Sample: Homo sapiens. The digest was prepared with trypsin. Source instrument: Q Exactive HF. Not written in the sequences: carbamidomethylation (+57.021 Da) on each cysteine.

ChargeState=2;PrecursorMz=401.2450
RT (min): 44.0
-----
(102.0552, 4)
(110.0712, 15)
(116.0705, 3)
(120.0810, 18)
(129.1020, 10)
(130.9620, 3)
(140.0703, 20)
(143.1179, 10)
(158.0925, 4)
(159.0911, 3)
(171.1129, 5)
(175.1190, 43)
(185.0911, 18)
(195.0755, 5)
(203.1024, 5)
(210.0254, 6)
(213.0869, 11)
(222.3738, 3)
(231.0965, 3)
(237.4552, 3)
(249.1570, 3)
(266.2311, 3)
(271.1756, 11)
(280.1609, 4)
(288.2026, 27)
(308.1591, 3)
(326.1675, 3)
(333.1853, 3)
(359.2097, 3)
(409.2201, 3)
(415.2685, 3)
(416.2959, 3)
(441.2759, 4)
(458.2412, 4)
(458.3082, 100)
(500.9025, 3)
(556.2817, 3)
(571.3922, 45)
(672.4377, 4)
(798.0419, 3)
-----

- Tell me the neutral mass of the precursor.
  800.475 Da, i.e. (m/z − 1.00728) × 2.

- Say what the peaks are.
  175.1190 y(1), 288.2026 y(2), 458.3082 y(4), 571.3922 y(5), 672.4377 y(6), 231.0965 b(2), 158.0925 y(1)-NH3, 271.1756 y(2)-NH3, 213.0869 b(2)-H2O, 326.1675 b(3)-H2O, 102.0552 a(1), 203.1024 a(2), 143.1179 LG-CO internal, 171.1129 LG internal

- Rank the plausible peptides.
  ETLGLLR [0.99]

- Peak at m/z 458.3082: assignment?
  What appears at m/z 458.3082 is y(4), namely the last 4 residues (GLLR), charge 1+.